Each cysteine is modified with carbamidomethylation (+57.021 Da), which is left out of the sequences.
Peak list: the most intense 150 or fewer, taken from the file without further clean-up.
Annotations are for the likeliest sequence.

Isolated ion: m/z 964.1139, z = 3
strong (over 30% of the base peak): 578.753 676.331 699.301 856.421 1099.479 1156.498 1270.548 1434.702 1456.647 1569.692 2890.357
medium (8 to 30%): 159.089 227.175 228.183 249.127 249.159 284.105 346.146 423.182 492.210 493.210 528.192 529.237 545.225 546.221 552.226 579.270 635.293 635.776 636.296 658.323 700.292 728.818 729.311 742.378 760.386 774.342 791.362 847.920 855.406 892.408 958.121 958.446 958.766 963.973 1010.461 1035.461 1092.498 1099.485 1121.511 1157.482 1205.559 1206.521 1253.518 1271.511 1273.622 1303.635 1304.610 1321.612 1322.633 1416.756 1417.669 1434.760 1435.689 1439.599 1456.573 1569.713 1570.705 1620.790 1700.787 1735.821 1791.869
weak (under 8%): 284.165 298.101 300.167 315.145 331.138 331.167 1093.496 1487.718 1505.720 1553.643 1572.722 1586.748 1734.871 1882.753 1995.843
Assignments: 423.182 is y3+ +M(+15.99)EK; 552.226 is y4+ +E; 699.301 is y5+ +F; 855.406 is y7+ +GV; 1099.479 is y9+ +PM(+15.99); 1156.498 is y10+ +G; 578.753 is y10++; 1270.548 is y11+ +N; 635.776 is y11++; 1456.647 is y12+ +W; 728.818 is y12++; 1569.713 is y13+ +I; 249.127 is b2+ +TF; 492.210 is b4+ +NE; 676.331 is b6+ +AL; 791.362 is b7+ +D; 892.408 is b8+ +T; 1121.511 is b10+ +TQ; 1321.612 is b12+ +TV; 1434.702 is b13+ +I; 1620.790 is b14+ +W; 1791.869 is b16+ +NG; 1092.498 is y10-CH4SO+; 1253.518 is y11-NH3+; 1439.599 is y12-NH3+; 1505.720 is y13-CH4SO+; 1099.485 is y19-NH3++; 346.146 is b3-NH3+; 545.225 is b5-H2O+; 546.221 is b5-NH3+; 658.323 is b6-H2O+; 774.342 is b7-NH3+; 1303.635 is b12-H2O+; 1304.610 is b12-NH3+; 1417.669 is b13-NH3+; 958.121 is parent-H2O+++; 159.089 is immonium W; 1093.496 is y10-CH4SO+ M+1; 1570.705 is y13+ M+1
Interpretation: TFNEALDTTQTVIWNGPM(+15.99)GVFEM(+15.99)EK - secure
Modified residues: oxidation on M18 and oxidation on M23; Formula: C127H192N30O43S2; Calculated monoisotopic mass: 2889.3201 Da; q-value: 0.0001; From protein: Phosphoglycerate kinase 1, chloroplastic (PGK1, Q9LD57); Residues: 382-406; Species: Arabidopsis thaliana; Order taken from the database: T1-F2, N3-E4, A5-L6, T9-Q10, T11-V12, P17-M18, G19-V20, M23-K25

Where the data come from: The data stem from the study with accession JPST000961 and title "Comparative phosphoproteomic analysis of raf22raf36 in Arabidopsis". Sample source (organism): Arabidopsis thaliana. Protein digestion was performed with trypsin. For these measurements the instrument was TripleTOF 5600.